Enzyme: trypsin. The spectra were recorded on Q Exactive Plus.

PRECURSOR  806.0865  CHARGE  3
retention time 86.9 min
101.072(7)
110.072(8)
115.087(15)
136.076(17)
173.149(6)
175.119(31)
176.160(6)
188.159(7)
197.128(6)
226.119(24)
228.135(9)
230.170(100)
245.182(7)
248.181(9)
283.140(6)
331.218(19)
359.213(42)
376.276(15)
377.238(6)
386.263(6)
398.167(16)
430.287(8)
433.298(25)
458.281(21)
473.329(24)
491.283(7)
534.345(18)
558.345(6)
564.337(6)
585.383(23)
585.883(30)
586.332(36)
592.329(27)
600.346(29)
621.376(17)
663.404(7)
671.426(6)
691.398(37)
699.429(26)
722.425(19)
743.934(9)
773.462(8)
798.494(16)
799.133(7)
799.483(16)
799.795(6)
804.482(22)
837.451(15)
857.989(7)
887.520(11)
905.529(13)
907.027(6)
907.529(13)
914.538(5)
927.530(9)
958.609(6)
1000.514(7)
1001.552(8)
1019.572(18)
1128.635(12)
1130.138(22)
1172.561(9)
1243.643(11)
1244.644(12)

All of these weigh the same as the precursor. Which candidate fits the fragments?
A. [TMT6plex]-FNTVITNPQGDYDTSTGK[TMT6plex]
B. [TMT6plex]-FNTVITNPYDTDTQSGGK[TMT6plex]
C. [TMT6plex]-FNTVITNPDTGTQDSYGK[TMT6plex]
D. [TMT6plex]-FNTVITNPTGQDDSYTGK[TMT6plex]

A
b and y ions matched in the spectrum: 15 for A, 9 for B, 9 for C and 10 for D.

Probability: 0.99
Peak labels: 101.07 -> Q immonium; 136.08 -> Y immonium; 230.17 -> tag ion; 283.14 -> int PQG; 376.28 -> y1; 377.24 -> b1; 398.17 -> int PQGD; 433.30 -> y2; 491.28 -> b2; 534.35 -> y3; 564.34 -> a3; 592.33 -> b3; 621.38 -> y4; 663.40 -> a4; 691.40 -> b4; 722.43 -> y5; 804.48 -> b5; 837.45 -> y6; 887.52 -> b6-18; 905.53 -> b6; 1000.51 -> y7; 1019.57 -> b7; 1172.56 -> y9